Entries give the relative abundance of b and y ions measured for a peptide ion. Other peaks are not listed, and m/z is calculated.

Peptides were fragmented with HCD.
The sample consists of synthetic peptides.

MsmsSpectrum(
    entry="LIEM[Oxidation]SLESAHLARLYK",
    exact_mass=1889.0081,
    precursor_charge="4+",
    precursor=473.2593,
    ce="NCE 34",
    x=[147.113,227.175,300.852,310.176,353.542,356.218,382.245,423.260,434.251,450.774,463.261,486.293,503.253,512.273,529.809,579.361,590.285,594.330,650.398,650.872,694.388,763.482,767.906,832.427,900.541,971.578,1058.611,1187.653],
    relInt=[0.260,0.310,0.030,0.120,0.040,0.080,0.060,0.050,0.080,0.560,0.020,0.160,0.070,0.090,0.700,0.080,0.080,1.000,0.480,0.350,0.870,0.500,0.100,0.080,0.210,0.080,0.090,0.060],
    ann=["y1","b2","y7+++","y2","y9+++","b3","y6++","y3","y11+++","y7++","y12+++","y8++","b4","y13+++","y9++","y4","b5","y10++","y5","y11++","y12++","y6","y13++","y14++","y7","y8","y9","y10"]
)

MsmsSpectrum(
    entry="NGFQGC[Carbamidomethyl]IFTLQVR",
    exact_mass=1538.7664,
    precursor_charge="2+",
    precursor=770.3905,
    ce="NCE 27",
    x=[172.072,175.119,274.187,319.140,402.246,447.199,504.220,515.330,611.324,616.378,684.858,763.446,876.530,1036.561,1093.582,1221.641],
    relInt=[0.200,0.120,0.170,0.510,0.210,0.090,0.030,0.170,0.050,0.270,0.040,0.690,0.310,0.190,1.000,0.440],
    ann=["b2","y1","y2","b3","y3","b4","b5","y4","y10++","y5","y11++","y6","y7","y8","y9","y10"]
)

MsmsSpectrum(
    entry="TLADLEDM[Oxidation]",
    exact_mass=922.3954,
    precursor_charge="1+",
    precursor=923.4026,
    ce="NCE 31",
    x=[166.053,215.139,281.080,286.176,401.203,410.123,514.287,523.207,638.234,643.330,709.271,758.357],
    relInt=[0.370,0.690,0.970,0.180,1.000,0.190,0.230,0.240,0.060,0.110,0.110,0.130],
    ann=["y1","b2","y2","b3","b4","y3","b5","y4","y5","b6","y6","b7"]
)

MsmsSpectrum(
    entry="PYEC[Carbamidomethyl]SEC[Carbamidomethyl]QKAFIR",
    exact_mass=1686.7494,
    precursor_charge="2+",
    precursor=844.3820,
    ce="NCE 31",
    x=[175.119,261.123,288.203,390.166,435.271,506.309,550.197,634.404,649.803,714.324,762.462,766.271,795.856,922.493,1051.535,1138.567,1182.455,1253.493,1298.598,1427.641,1590.704],
    relInt=[0.710,0.810,0.240,0.780,0.460,0.730,0.300,0.260,0.420,0.780,0.200,0.150,0.940,0.680,0.500,0.680,0.150,0.100,1.000,0.730,0.180],
    ann=["y1","b2","y2","b3","y3","y4","b4","y5","y10++","y11++","y6","b6","y12++","y7","y8","y9","b9","b10","y10","y11","y12"]
)

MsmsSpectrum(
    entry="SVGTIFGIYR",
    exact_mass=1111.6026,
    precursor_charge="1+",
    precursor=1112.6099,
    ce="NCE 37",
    x=[175.119,187.108,244.129,338.182,345.177,451.266,508.288,605.329,655.356,662.351,768.440,775.435,869.488,926.509,1025.578],
    relInt=[1.000,0.675,0.349,0.301,0.952,0.096,0.253,0.036,0.229,0.060,0.133,0.036,0.048,0.084,0.060],
    ann=["y1","b2","b3","y2","b4","y3","y4","b6","y5","b7","y6","b8","y7","y8","y9"]
)

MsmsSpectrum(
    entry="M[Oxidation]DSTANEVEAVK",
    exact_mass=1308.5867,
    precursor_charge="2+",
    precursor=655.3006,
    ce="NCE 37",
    x=[147.113,246.181,263.070,317.218,350.102,446.261,451.149,522.186,545.329,636.229,674.372,765.272,788.415,859.452,864.340,960.500,1047.532,1162.559],
    relInt=[0.420,0.240,1.000,0.390,0.170,0.420,0.020,0.020,0.270,0.010,0.140,0.050,0.290,0.250,0.010,0.170,0.140,0.050],
    ann=["y1","y2","b2","y3","b3","y4","b4","b5","y5","b6","y6","b7","y7","y8","b8","y9","y10","y11"]
)

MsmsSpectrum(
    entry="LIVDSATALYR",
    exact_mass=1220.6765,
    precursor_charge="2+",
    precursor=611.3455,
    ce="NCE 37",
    x=[175.119,227.175,338.182,451.266,522.303,623.351,694.388,781.420,896.447,995.516,1108.600],
    relInt=[1.000,0.380,0.090,0.060,0.090,0.170,0.130,0.550,0.470,0.810,0.070],
    ann=["y1","b2","y2","y3","y4","y5","y6","y7","y8","y9","y10"]
)

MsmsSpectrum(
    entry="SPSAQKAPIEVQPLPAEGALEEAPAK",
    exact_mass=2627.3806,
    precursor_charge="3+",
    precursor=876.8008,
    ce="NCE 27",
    x=[147.113,185.092,272.124,315.203,343.161,384.206,386.240,440.748,471.220,505.269,515.282,554.803,591.804,599.315,618.833,644.325,648.346,667.359,670.352,696.872,723.901,757.409,760.901,828.446,880.489,885.468,1009.531,1014.510,1085.547,1108.600,1182.600,1236.658,1295.684,1392.737,1446.795],
    relInt=[0.020,0.050,0.020,0.110,0.030,0.020,0.060,0.020,0.080,0.190,0.050,0.200,0.630,0.050,0.390,0.050,0.020,0.140,0.150,0.130,0.060,0.050,0.020,0.030,0.090,0.150,0.170,0.090,0.060,0.160,1.000,0.270,0.040,0.470,0.080],
    ann=["y1","b2","b3","y3","b4","b8++","y4","b9++","b5","b10++","y5","b11++","y12++","b6","b12++","y6","y13++","b13++","b7","y14++","b14++","y7","y15++","y8","b9","y9","b10","y10","y11","b11","y12","b12","y13","y14","b14"]
)

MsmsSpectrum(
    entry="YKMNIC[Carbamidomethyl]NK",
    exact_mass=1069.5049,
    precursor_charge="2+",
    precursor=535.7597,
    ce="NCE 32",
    x=[147.113,261.156,292.166,421.186,423.206,454.228,534.270,537.249,648.313,650.333,779.354,810.364],
    relInt=[0.220,0.120,0.260,0.260,0.120,0.360,0.130,0.030,0.260,0.030,1.000,0.030],
    ann=["y1","y2","b2","y3","b3","y7++","y4","b4","y5","b5","y6","b6"]
)

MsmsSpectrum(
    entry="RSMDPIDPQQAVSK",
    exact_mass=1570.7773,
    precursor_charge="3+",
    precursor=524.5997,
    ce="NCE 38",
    x=[147.113,234.145,244.140,245.608,294.134,333.213,375.181,379.214,404.250,408.189,490.208,532.309,587.261,660.367,700.345,757.420,815.372,872.447],
    relInt=[0.080,0.120,0.020,0.020,0.020,0.030,0.080,0.160,0.070,0.020,1.000,0.090,0.500,0.060,0.060,0.270,0.160,0.090],
    ann=["y1","y2","b2","b4++","b5++","y3","b3","y7++","y4","b7++","b4","y5","b5","y6","b6","y7","b7","y8"]
)

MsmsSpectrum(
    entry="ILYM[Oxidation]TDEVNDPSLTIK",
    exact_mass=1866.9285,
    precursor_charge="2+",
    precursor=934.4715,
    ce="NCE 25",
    x=[147.113,227.175,260.197,361.245,390.239,474.329,537.274,561.361,638.322,658.413,739.856,753.349,773.440,821.387,877.930,882.391,887.483,981.460,986.552,1095.503,1115.594,1210.530,1230.621,1331.669,1394.614,1478.704,1507.698,1608.746,1641.768],
    relInt=[0.100,0.350,0.110,0.280,0.240,0.040,0.210,0.030,0.070,1.000,0.150,0.110,0.210,0.730,0.120,0.110,0.670,0.140,0.370,0.040,0.270,0.160,0.450,0.780,0.010,0.270,0.040,0.010,0.160],
    ann=["y1","b2","y2","y3","b3","y4","b4","y5","b5","y6","y13++","b6","y7","y14++","y15++","b7","y8","b8","y9","b9","y10","b10","y11","y12","b12","y13","b13","b14","y14"]
)

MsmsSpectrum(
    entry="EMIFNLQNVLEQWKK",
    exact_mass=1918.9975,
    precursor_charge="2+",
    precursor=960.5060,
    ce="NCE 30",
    x=[147.113,261.090,275.208,374.174,461.287,521.243,589.346,635.286,643.367,700.388,718.388,748.370,773.922,830.464,831.472,930.541,1044.584,1089.540,1172.642,1285.726,1399.769,1546.838],
    relInt=[0.130,1.000,0.250,0.450,0.250,0.100,0.200,0.060,0.030,0.200,0.340,0.120,0.340,0.340,0.460,0.230,0.510,0.110,0.530,0.350,0.360,0.280],
    ann=["y1","b2","y2","b3","y3","b4","y4","b5","y10++","y11++","y5","b6","y12++","y13++","y6","y7","y8","b9","y9","y10","y11","y12"]
)